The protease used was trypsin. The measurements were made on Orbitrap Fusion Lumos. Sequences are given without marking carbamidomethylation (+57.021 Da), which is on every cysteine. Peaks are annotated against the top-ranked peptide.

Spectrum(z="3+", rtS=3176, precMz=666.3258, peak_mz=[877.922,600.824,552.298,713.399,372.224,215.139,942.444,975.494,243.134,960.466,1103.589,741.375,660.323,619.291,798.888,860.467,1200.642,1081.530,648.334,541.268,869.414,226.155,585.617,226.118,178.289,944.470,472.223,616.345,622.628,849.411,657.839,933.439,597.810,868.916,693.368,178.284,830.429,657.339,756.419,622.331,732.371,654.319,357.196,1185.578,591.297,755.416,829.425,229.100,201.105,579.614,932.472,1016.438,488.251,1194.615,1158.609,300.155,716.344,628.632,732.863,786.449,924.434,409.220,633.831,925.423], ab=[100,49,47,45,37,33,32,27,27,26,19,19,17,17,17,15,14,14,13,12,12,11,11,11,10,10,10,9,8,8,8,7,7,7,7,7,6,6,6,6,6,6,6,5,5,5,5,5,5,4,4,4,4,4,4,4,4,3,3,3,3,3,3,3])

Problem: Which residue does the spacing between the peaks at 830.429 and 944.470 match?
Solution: Gap 114.041: asparagine (N), residue mass 114.043.

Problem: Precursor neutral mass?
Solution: Using (m/z − 1.00728) × 3, the mass is 1995.956 Da.

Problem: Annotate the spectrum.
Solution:
409.220: y3
622.331: y5
693.368: y6
830.429: y7
944.470: y8
1081.530: y9
541.268: y9²⁺
1194.615: y10
597.810: y10²⁺
648.334: y11²⁺
741.375: y12²⁺
798.888: y13²⁺
849.411: y14²⁺
877.922: y15²⁺
585.617: y15³⁺
942.444: y16²⁺
628.632: y16³⁺
243.134: b2
300.155: b3
732.371: y12-H2O²⁺
732.863: y12-NH3²⁺
868.916: y15-H2O²⁺
869.414: y15-NH3²⁺
933.439: y16-H2O²⁺
215.139: a2
660.323: prec-H2O³⁺

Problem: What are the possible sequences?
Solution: LEGTDWTIHNHANVFSR (very high, 99%)